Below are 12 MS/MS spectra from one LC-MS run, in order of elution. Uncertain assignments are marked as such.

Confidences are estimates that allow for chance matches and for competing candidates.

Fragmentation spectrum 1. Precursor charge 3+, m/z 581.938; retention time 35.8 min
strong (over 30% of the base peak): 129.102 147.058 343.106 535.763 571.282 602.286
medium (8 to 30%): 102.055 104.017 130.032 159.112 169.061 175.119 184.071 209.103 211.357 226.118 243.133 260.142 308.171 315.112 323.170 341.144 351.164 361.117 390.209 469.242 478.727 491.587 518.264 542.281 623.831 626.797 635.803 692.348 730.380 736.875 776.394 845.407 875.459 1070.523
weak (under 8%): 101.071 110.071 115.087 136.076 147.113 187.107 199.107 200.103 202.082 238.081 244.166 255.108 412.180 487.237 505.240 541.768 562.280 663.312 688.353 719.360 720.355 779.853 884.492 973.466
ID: EGC[+71.0371]LEAPQDKPDQSR [0.75]
Peak identities: y1 (175.119), y3 (390.209), y4 (505.240), y5 (602.286), y6 (730.380), y7 (845.407), y8 (973.466), y8++ (487.237), y9 (1070.523), y9++ (535.763), y10++ (571.282), y11++ (635.803), y12++ (692.348), b3 (361.117), y8-NH3++ (478.727), y10-H2O++ (562.280), y11-H2O++ (626.797), b2-H2O (169.061), b3-H2O (343.106), a1 (102.055), int PQ (226.118), int LE (243.133), int PQD (341.144), int APQD (412.180), int PQDK (469.242), immonium Q (101.071)

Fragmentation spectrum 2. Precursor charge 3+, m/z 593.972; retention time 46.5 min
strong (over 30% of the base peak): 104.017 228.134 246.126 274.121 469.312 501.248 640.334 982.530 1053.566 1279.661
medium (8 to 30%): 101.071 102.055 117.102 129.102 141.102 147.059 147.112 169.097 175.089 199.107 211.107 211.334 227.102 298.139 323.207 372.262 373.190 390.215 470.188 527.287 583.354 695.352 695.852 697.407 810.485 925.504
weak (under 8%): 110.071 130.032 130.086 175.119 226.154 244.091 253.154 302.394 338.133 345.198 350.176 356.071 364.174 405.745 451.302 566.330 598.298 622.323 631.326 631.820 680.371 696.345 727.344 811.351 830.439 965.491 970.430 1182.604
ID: C[+71.0371]VVQPEAGDLNNPPKK [0.75]
Peak identities: y1 (147.112), y3 (372.262), y4 (469.312), y5 (583.354), y7 (810.485), y7++ (405.745), y8 (925.504), y9 (982.530), y10 (1053.566), y10++ (527.287), y11 (1182.604), y12 (1279.661), y12++ (640.334), b2 (274.121), b3 (373.190), b4 (501.248), b5 (598.298), b6 (727.344), b9 (970.430), y1-H2O (129.102), y1-NH3 (130.086), y4-H2O (451.302), y5-NH3 (566.330), y6-NH3 (680.371), y12-H2O++ (631.326), y12-NH3++ (631.820), y13-H2O++ (695.352), y13-NH3++ (695.852), a1 (147.059), a2 (246.126), a3 (345.198), int PE-CO (199.107), int PK (226.154), int PE (227.102), int VQ (228.134), int AGD (244.091), int PEA (298.139), int PPK (323.207), int PEAGD (470.188), immonium Q (101.071), immonium E (102.055), y13-NH3++ 13C (696.345)

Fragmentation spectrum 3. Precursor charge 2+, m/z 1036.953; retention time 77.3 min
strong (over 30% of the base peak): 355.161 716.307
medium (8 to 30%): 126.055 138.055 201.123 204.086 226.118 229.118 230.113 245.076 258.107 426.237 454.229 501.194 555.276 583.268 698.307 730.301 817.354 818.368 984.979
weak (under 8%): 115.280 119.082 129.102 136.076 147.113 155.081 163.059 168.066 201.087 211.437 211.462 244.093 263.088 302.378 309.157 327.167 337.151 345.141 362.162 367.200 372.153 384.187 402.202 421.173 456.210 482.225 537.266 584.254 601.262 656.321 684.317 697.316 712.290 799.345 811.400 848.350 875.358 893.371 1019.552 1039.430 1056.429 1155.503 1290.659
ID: TQDQQEYYVTTPGAEVED [0.99]
Modified residues: none
Elemental formula: C88H129N21O37
Share of listed intensity explained: 69%
Peptide ends: one end was not made by the enzyme
Residues the ladder does not order: T1-Q2, P12-E15, E17-D18
Peak identities: y2 (263.088), y3 (362.162), y7 (716.307), y8 (817.354), b2 (230.113), b3 (345.141), b5 (601.262), b6 (730.301), b7 (893.371), b8 (1056.429), b9 (1155.503), y2-H2O (245.076), y7-H2O (698.307), y8-H2O (799.345), b6-H2O (712.290), b7-H2O (875.358), b8-NH3 (1039.430), int PG (155.081), int AE (201.087), int VT (201.123), int PGA (226.118), int EV (229.118), int QD (244.093), int QE (258.107), int TPGA (327.167), int PGAE (355.161), int QDQ (372.153), int QEY (421.173), int PGAEV (454.229), int DQQE (501.194), int PGAEVE (583.268), immonium Y (136.076), y8 13C (818.368)

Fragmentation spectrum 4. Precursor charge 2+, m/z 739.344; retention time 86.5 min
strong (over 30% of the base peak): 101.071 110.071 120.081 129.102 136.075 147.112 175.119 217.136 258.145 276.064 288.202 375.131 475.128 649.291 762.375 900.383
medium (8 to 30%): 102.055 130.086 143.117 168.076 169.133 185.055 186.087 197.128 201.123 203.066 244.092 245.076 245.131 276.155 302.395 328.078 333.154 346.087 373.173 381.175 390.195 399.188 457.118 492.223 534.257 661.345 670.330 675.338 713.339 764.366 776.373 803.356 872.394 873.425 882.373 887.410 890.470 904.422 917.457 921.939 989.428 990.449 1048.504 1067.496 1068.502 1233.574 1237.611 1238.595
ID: [+27.9949]-DSDELKSWVNEK [0.50] / DS[+27.9949]DELKSWVNEK [0.10]
The doubt is over which residue is modified.
Peak identities (best match): y1 (147.112), y2 (276.155), y3 (390.195), y5 (675.338), y6 (762.375), y7 (890.470), b3 (346.087), b4 (475.128), b8 (989.428), y1-H2O (129.102), y1-NH3 (130.086), y2-H2O (258.145), y3-NH3 (373.173), b3-H2O (328.078), b4-H2O (457.118), a2 (203.066), immonium E (102.055)

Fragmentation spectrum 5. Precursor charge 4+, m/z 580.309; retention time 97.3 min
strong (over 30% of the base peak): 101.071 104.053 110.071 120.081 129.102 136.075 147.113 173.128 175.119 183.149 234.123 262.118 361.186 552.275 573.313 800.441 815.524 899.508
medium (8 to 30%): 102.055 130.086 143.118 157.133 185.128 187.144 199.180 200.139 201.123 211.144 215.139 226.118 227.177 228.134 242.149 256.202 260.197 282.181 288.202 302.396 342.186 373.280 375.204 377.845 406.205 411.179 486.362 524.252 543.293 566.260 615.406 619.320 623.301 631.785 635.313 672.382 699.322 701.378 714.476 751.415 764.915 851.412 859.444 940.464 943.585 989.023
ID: MPLATSTDHGHNLQTVQ[+0.9840]LLIK [0.99]
Modified residues: deamidation on Q17
Elemental formula: C101H168N28O32S
Share of listed intensity explained: 35%
Residues the ladder does not order: M1-L3, A4-S6, T7-N12
Peak identities: y1 (147.113), y2 (260.197), y3 (373.280), y3++ (187.144), y4 (486.362), y5 (615.406), y6 (714.476), y7 (815.524), y8 (943.585), y15+++ (573.313), y18++ (989.023), b3 (342.186), b12++ (631.785), y1-H2O (129.102), y1-NH3 (130.086), int PLA (282.181), immonium Q (101.071), immonium M (104.053), immonium H (110.071)

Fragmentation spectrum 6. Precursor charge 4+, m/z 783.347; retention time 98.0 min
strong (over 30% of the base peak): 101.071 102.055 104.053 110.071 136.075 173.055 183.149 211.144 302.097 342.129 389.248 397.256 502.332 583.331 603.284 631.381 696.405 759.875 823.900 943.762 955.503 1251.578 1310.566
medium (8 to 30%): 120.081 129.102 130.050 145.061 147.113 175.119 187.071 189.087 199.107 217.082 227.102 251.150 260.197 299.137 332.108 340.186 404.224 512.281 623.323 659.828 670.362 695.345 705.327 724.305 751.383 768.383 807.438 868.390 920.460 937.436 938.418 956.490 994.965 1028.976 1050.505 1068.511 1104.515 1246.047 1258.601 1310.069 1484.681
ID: DGEPIENEEEDDEKHIFS[-18.0106]DDSSELTIR [0.40] / DGEPIENEEEDDEKHIFSD[-18.0106]DSSELTIR [0.35]
The doubt is over which residue is modified.
Peak identities (best match): y1 (175.119), y3 (389.248), y4 (502.332), y5 (631.381), y8 (920.460), y10 (1104.515), y11 (1251.578), y16++ (937.436), y17++ (994.965), y22++ (1310.069), y24+++ (943.762), b2 (173.055), b3 (302.097), y13-NH3 (1484.681), a2 (145.061), int EPI (340.186), immonium E (102.055), immonium H (110.071), immonium F (120.081), y22++ 13C (1310.566)

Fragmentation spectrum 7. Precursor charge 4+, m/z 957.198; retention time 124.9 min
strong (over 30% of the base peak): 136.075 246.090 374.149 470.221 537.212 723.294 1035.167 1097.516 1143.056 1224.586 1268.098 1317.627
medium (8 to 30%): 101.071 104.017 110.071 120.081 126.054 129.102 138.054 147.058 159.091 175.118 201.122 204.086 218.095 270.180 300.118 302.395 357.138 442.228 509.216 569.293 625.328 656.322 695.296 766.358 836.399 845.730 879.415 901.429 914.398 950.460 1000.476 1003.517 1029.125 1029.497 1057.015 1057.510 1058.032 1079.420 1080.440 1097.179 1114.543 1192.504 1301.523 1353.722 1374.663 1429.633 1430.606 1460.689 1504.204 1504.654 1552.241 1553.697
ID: C[+71.0371]AQYWPSDGLVSYGDITVELKKEEEC[+57.0215]ESYTVR [0.75]
Peak identities: y1 (175.118), y5 (625.328), y7 (914.398), y10 (1301.523), y11 (1429.633), y16++ (1000.476), y17++ (1057.015), y18++ (1114.543), y19++ (1143.056), y20++ (1224.586), y21++ (1268.098), y21+++ (845.730), y22++ (1317.627), y27++ (1552.241), y27+++ (1035.167), y28+++ (1097.179), b2 (246.090), b3 (374.149), b4 (537.212), b5 (723.294), b9 (1079.420), b10 (1192.504), a1 (147.058), a2 (218.095), a4 (509.216), a5 (695.296), int TV (201.122), int GLV (270.180), int PSD (300.118), int PSDG (357.138), int PSDGL (470.221), int PSDGLV (569.293), immonium Q (101.071), immonium Y (136.075), immonium W (159.091), y17++ 13C (1057.510), y28+++ 13C (1097.516)

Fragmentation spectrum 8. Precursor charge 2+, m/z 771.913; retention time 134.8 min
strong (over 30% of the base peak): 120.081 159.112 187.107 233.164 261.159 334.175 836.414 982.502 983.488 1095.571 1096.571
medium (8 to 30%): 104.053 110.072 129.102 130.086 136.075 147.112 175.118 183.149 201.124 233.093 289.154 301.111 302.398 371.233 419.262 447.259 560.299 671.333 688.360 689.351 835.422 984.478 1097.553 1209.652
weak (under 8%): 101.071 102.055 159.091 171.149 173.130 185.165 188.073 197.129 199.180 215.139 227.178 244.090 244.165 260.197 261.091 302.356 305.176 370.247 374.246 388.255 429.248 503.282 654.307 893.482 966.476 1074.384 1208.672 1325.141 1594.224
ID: SVFIIFFQ[+0.9840]GDQLK [0.95]
Modified residues: deamidation on Q8
Elemental formula: C75H111N15O20
Share of listed intensity explained: 62%
Residues the ladder does not order: S1-V2, I5-F6
Peak identities: y1 (147.112), y2 (260.197), y3 (388.255), y4 (503.282), y5 (560.299), y6 (689.351), y7 (836.414), y9 (1096.571), y10 (1209.652), b2 (187.107), b3 (334.175), b4 (447.259), y1-H2O (129.102), y1-NH3 (130.086), y3-H2O (370.247), y6-H2O (671.333), b4-H2O (429.248), a2 (159.112), a4 (419.262), int II-CO (199.180), int II (227.178), int FI-CO (233.164), int DQ (244.090), int FI (261.159), int GDQ (301.111), int FII (374.246), immonium Q (101.071), immonium F (120.081)

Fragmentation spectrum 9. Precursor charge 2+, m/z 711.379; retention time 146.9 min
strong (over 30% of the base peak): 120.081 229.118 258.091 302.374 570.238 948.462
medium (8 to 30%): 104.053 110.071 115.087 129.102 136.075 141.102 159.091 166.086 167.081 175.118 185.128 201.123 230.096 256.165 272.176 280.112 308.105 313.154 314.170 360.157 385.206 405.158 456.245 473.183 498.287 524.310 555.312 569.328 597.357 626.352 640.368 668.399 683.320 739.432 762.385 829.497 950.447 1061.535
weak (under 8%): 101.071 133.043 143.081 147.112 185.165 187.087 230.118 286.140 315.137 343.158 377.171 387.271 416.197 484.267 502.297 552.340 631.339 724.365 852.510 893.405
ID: AALAELVALPC[+57.0215]FF [0.99]
Modified residues: carbamidomethylation on C11
Elemental formula: C68H104N14O17S
Share of listed intensity explained: 39%
Peptide ends: one end was not made by the enzyme
Residues the ladder does not order: A4-E5
Peak identities: y1 (166.086), y2 (313.154), y3 (473.183), y4 (570.238), y5 (683.320), b2 (143.081), b3 (256.165), b5 (456.245), b6 (569.328), b7 (668.399), b8 (739.432), b9 (852.510), a2 (115.087), int LAE (314.170), int ALAE (385.206), int PC[+57.0215]F (405.158), immonium F (120.081), immonium C(cam) (133.043)

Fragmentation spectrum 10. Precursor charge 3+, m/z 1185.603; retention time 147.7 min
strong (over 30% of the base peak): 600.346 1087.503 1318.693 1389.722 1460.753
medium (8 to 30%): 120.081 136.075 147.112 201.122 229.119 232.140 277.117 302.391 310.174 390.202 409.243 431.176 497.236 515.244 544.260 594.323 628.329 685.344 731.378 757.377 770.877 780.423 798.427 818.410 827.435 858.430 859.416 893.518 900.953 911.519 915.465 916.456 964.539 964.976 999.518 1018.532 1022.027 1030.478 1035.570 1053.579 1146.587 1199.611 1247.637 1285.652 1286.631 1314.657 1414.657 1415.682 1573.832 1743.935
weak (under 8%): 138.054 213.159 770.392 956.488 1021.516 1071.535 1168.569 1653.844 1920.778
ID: SLDDIDLSALRDPAGIFELVEVVGN[+0.9840]GTYGQVYK [0.90]
Modified residues: deamidation on N25
Elemental formula: C159H248N38O54
Share of listed intensity explained: 50%
Residues the ladder does not order: S1-L2, D6-S8, A9-R11, P13-G15, I16-E18, G29-Q30
Peak identities: y1 (147.112), y2 (310.174), y3 (409.243), y5 (594.323), y6 (757.377), y7 (858.430), y8 (915.465), y9 (1030.478), y10 (1087.503), y12 (1285.652), y13 (1414.657), b2 (201.122), b4 (431.176), b5 (544.260), b8 (859.416), b11 (1199.611), b12 (1314.657), b15++ (770.392), b18++ (964.976), b19++ (1021.516), y11-H2O (1168.569), y18-H2O++ (999.518), y23-H2O++ (1247.637), b16-NH3++ (818.410), b18-NH3++ (956.488), int LV (213.159), int LD (229.119), int FE (277.117), int IFE (390.202), immonium F (120.081), immonium Y (136.075), y8 13C (916.456), b19++ 13C (1022.027)

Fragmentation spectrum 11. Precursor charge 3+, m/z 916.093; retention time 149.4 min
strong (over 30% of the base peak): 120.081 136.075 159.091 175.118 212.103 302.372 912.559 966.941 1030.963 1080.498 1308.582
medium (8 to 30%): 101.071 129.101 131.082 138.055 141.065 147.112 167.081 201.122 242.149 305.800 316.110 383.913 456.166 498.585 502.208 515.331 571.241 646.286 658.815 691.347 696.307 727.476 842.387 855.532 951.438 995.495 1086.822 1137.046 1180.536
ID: GTAEDLVETFFEVEVEMEKDVC[+71.0371]R [0.40]
Peak identities: y1 (175.118), y5 (691.347), y7 (951.438), y8 (1080.498), y10 (1308.582), y13++ (842.387), y16++ (1030.963), y18++ (1137.046), y10-NH3++ (646.286), b2-H2O (141.065), b3-H2O (212.103), b5-H2O (456.166), a2 (131.082), int AED (316.110), immonium F (120.081)

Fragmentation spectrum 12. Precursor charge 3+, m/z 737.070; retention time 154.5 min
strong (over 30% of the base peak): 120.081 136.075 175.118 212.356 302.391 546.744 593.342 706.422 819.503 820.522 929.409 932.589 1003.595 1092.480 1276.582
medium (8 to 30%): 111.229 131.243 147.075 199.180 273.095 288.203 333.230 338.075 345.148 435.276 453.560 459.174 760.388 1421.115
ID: SRPDLMDNYLALILSAFIR selected as M+1 [0.99]
Modified residues: none
Elemental formula: C100H162N26O28S
Share of listed intensity explained: 61%
Residues the ladder does not order: S1-N8, L10-A11, S15-A16
Peak identities: y1 (175.118), y2 (288.203), y3 (435.276), y5 (593.342), y6 (706.422), y7 (819.503), y8 (932.589), b8 (929.409), b9 (1092.480), b9++ (546.744), b11 (1276.582), immonium F (120.081), immonium Y (136.075)

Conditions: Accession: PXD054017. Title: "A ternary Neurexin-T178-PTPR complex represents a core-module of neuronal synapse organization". The study covers Mus musculus and Rattus norvegicus. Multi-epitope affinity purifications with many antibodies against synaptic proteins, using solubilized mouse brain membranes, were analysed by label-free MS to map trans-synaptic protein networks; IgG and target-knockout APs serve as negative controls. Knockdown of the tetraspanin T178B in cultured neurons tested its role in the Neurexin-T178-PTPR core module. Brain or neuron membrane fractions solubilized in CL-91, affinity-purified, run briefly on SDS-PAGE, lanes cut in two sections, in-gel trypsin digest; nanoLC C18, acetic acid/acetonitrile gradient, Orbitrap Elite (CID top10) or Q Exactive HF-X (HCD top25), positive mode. Recorded for this sample: material: brain membrane fraction; treatment: none (input membranes); method: Q Exactive HF-X, HCD top25. Cleavage enzyme: trypsin. Fragmentation by HCD.